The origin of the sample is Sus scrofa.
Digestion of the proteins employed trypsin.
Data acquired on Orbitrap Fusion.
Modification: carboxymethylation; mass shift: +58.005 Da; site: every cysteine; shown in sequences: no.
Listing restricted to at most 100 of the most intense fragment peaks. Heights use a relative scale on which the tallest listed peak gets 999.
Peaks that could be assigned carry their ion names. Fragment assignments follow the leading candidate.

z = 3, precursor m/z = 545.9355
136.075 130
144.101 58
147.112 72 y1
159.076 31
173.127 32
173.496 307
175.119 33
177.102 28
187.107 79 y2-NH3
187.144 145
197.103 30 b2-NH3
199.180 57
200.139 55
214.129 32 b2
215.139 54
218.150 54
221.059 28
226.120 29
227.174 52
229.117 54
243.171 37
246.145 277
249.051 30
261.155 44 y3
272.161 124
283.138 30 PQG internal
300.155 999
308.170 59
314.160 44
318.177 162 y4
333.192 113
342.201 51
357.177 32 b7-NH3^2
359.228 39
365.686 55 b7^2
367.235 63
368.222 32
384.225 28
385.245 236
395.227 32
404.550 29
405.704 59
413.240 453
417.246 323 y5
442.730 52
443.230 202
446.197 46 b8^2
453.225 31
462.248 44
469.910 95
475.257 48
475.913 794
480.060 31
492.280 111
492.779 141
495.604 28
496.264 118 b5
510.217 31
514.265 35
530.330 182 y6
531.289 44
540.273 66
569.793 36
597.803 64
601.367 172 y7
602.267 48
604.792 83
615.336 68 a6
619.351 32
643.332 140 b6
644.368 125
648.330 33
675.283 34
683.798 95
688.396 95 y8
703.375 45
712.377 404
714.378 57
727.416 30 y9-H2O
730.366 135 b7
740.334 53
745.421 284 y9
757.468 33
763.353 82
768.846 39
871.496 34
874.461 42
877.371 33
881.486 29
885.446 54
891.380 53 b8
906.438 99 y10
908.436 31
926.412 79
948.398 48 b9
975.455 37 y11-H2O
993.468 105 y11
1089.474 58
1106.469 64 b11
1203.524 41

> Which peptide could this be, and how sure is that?
GRPQGFSCGSAIVGGGK
Conf.: confident
Likely interfering peptide: TGLYNYYDDEKEK, 3+, precursor 546.58. Ions: b2 159.08, b3 272.16, y6 763.35, y7 926.41, y8 1089.47, y9 1203.52